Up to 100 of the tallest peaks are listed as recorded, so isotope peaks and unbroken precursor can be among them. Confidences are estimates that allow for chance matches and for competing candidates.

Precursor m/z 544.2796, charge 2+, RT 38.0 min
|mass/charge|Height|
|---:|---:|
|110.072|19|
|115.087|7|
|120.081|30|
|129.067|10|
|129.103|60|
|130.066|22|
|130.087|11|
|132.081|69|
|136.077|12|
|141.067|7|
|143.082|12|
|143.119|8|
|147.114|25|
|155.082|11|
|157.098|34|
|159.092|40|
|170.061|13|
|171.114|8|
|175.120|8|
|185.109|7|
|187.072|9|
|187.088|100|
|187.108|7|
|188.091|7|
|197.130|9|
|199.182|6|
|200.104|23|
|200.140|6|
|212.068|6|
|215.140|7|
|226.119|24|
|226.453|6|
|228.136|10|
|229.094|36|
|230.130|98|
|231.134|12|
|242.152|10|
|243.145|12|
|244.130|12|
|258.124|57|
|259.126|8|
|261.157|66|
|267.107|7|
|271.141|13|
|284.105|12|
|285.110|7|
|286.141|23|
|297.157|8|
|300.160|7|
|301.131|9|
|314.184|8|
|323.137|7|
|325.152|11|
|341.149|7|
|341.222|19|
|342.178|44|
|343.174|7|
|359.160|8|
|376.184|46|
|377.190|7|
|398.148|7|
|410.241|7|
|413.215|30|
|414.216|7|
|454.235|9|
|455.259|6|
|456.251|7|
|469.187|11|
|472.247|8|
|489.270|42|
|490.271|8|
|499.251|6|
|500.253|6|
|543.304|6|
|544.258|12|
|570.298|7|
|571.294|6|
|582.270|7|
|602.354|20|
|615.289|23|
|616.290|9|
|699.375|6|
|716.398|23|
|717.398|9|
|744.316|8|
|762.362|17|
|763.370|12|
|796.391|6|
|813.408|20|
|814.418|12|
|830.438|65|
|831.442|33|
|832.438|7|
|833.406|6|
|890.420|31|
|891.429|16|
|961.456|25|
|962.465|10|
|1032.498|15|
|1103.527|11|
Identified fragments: y1 +K 147.11, y2 +N 261.16, y3 +D 376.18, y4 +L 489.27, y5 +L 602.35, y6 +N 716.40, y7 +N 830.44, b2 +AW 258.12, y1-H2O 129.10, y1-NH3 130.09, y2-H2O 243.15, y2-NH3 244.13, y3-NH3 359.16, y4-NH3 472.25, y6-NH3 699.38, y7-NH3 813.41, y8-NH3++ 500.25, b4-NH3 469.19, b5-NH3 582.27, a2 230.13, internal-NLL 341.22, internal-NNL 342.18, W immonium 159.09, a2 isotope 231.13, b2 isotope 259.13, y3 isotope 377.19, y4 isotope 490.27, y6 isotope 717.40, y7-NH3 isotope 814.42, y7 isotope 831.44, y7 2nd isotope 832.44
Sequence: AWNNLLDNK
Assignment confidence: 99%
PTMs: none | Formula: C48H74N14O15
Probably mixed in: VGELGAAAAGAFAMHEK (3+), giving b2 157.10, b3 286.14, y3 413.22, b5 456.25, y4 544.26, y6 762.36, y7 833.41, y8 890.42, y9 961.46, y10 1032.50

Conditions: The digestion used trypsin. The technique used to fragment the peptides was HCD.